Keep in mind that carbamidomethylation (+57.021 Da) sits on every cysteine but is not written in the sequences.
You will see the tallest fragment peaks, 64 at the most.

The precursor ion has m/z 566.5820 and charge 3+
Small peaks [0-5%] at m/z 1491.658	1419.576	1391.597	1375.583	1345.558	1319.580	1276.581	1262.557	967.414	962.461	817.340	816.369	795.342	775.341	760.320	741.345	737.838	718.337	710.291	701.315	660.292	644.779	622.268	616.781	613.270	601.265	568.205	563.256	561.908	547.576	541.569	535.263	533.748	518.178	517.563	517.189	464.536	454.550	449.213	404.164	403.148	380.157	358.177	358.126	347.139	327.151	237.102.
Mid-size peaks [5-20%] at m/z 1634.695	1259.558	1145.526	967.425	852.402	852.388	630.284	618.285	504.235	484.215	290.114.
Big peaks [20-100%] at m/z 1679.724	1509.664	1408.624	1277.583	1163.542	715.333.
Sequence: GMTMNPVDHPNGGGEGK, almost certain, 99%
PTMs: none; Elemental formula: C68H108N22O25S2; Error: -3.3 ppm; Cleavages seen: 11 of 16; Protein: Large ribosomal subunit protein uL2 (rplB, B2UMT7); Position in protein: 222-238
Peak annotations: {"290.114": "b3", "347.139": "int TMN", "358.177": "y8++", "403.148": "b4-H2O", "449.213": "int PVDH", "484.215": "y10++", "504.235": "y6", "517.189": "b5-H2O", "518.178": "b5-NH3", "533.748": "y11++", "547.576": "y16+++", "601.265": "y7-NH3", "618.285": "y7", "630.284": "y13-H2O++", "715.333": "y8", "852.402": "y9", "967.425": "y10", "1145.526": "y12-H2O", "1163.542": "y12", "1259.558": "y13-H2O", "1277.583": "y13", "1391.597": "y14-NH3", "1408.624": "y14", "1491.658": "y15-H2O", "1509.664": "y15"}

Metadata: The sample comes from Akkermansia muciniphila ATCC BAA-835. Digestion protease: trypsin. Instrument = timsTOF Pro.